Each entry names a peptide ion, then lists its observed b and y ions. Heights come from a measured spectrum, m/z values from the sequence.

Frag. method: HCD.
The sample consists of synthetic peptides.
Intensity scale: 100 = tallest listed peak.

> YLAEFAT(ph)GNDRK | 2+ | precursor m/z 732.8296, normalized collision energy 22
147.113 7 y(1)
277.155 46 b(2)
303.214 36 y(2)
348.192 24 b(3)
477.234 27 b(4)
494.716 5 y(8)²⁺
559.237 19 y(9)²⁺
589.305 75 y(5)
594.756 100 y(10)²⁺
624.303 20 b(5)
651.298 16 y(11)²⁺
695.340 14 b(6)
770.319 16 y(6)
841.356 27 y(7)
876.354 8 b(7)
988.425 41 y(8)
1117.467 15 y(9)
1162.445 16 b(10)
1188.505 39 y(10)

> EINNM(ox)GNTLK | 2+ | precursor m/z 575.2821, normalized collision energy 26
147.113 44 y(1)
243.134 29 b(2)
260.197 22 y(2)
340.176 2 y(6)²⁺
357.177 6 b(3)
361.245 24 y(3)
397.197 13 y(7)²⁺
454.219 81 y(8)²⁺
471.220 2 b(4)
475.287 10 y(4)
510.761 13 y(9)²⁺
532.309 82 y(5)
618.255 5 b(5)
679.344 38 y(6)
789.320 1 b(7)
793.387 43 y(7)
907.430 100 y(8)
1003.451 1 b(9)

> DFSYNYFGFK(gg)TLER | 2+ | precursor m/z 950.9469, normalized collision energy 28
175.119 12 y(1)
263.103 23 b(2)
304.162 6 y(2)
350.135 26 b(3)
417.246 6 y(3)
518.293 23 y(4)
627.241 10 b(5)
637.830 6 y(9)²⁺
694.852 9 y(10)²⁺
760.431 26 y(5)
776.383 13 y(11)²⁺
790.304 14 b(6)
819.899 19 y(12)²⁺
907.500 21 y(6)
964.521 100 y(7)
1111.589 97 y(8)
1274.653 43 y(9)
1388.696 39 y(10)

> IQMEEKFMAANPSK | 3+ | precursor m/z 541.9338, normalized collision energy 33
147.113 38 y(1)
234.145 17 y(2)
242.150 75 b(2)
331.198 100 y(3)
373.190 5 b(3)
445.241 21 y(4)
497.263 17 y(9)²⁺
516.278 28 y(5)
561.784 11 y(10)²⁺
587.315 58 y(6)
626.306 15 y(11)²⁺
631.276 4 b(5)
691.826 97 y(12)²⁺
718.355 61 y(7)
755.855 25 y(13)²⁺
865.424 57 y(8)
906.439 3 b(7)
993.519 15 y(9)
1122.561 14 y(10)
1251.604 9 y(11)

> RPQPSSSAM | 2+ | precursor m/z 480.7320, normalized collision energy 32
150.058 100 y(1)
221.095 25 y(2)
240.140 2 b(4)²⁺
254.161 21 b(2)
283.656 9 b(5)²⁺
382.220 26 b(3)
566.305 12 b(5)
579.244 6 y(6)
653.337 16 b(6)
740.369 65 b(7)
811.406 69 b(8)

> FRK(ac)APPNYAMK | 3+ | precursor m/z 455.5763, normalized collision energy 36
147.113 52 y(1)
237.645 29 b(3)²⁺
273.163 4 b(4)²⁺
278.153 26 y(2)
304.177 33 b(2)
321.690 28 b(5)²⁺
349.190 15 y(3)
410.705 5 y(7)²⁺
446.223 29 y(8)²⁺
474.282 60 b(3)
512.254 19 y(4)
545.319 100 b(4)
626.297 14 y(5)
723.349 43 y(6)
820.402 19 y(7)
853.468 10 b(7)

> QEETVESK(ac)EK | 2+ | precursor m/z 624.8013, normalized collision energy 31
147.113 10 y(1)
258.108 15 b(2)
276.155 11 y(2)
381.206 3 y(6)²⁺
387.151 5 b(3)
446.261 15 y(3)
533.293 55 y(4)
662.336 100 y(5)
761.404 54 y(6)
862.452 46 y(7)
991.494 49 y(8)
1120.537 10 y(9)

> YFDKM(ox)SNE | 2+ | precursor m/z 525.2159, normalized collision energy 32
148.060 37 y(1)
262.103 9 y(2)
311.139 30 b(2)
426.166 14 b(3)
443.684 5 y(7)²⁺
496.171 19 y(4)
554.261 9 b(4)
624.266 21 y(5)
701.296 9 b(5)
739.293 100 y(6)
788.328 16 b(6)
886.361 51 y(7)

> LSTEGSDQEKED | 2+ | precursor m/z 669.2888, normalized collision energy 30
134.045 6 y(1)
201.123 41 b(2)
263.087 8 y(2)
302.171 6 b(3)
391.182 33 y(3)
431.214 6 b(4)
454.186 2 y(8)²⁺
518.707 4 y(9)²⁺
520.225 17 y(4)
569.231 22 y(10)²⁺
602.770 6 b(11)²⁺
612.747 5 y(11)²⁺
648.284 15 y(5)
763.310 17 y(6)
818.353 3 b(8)
850.342 24 y(7)
907.364 100 y(8)
947.395 3 b(9)
1036.406 36 y(9)
1075.490 3 b(10)
1137.454 47 y(10)
1224.486 38 y(11)

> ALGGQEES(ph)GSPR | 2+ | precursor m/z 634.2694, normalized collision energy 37
175.119 91 y(1)
185.128 100 b(2)
242.150 21 b(3)
272.172 94 y(2)
359.204 19 y(3)
416.225 52 y(4)
583.224 28 y(5)
1083.410 30 y(10)

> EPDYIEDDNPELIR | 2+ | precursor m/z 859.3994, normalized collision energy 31
175.119 14 y(1)
227.103 2 b(2)
288.203 10 y(2)
342.130 4 b(3)
401.287 10 y(3)
505.193 8 b(4)
530.330 2 y(4)
618.277 4 b(5)
627.382 31 y(5)
741.425 26 y(6)
794.878 4 y(13)²⁺
856.452 22 y(7)
971.479 38 y(8)
1100.522 100 y(9)
1213.606 37 y(10)
1376.669 7 y(11)
1491.696 5 y(12)

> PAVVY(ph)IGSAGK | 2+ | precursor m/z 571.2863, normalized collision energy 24
147.113 4 y(1)
169.097 100 b(2)
204.134 9 y(2)
268.166 83 b(3)
275.171 6 y(3)
362.203 6 y(4)
367.234 24 b(4)
419.225 16 y(5)
437.707 5 y(8)²⁺
487.241 31 y(9)²⁺
522.760 4 y(10)²⁺
532.309 22 y(6)
610.264 15 b(5)
723.348 8 b(6)
775.339 58 y(7)
780.369 3 b(7)
867.401 2 b(8)
874.407 93 y(8)
938.438 3 b(9)
973.475 80 y(9)
995.460 3 b(10)
1044.513 30 y(10)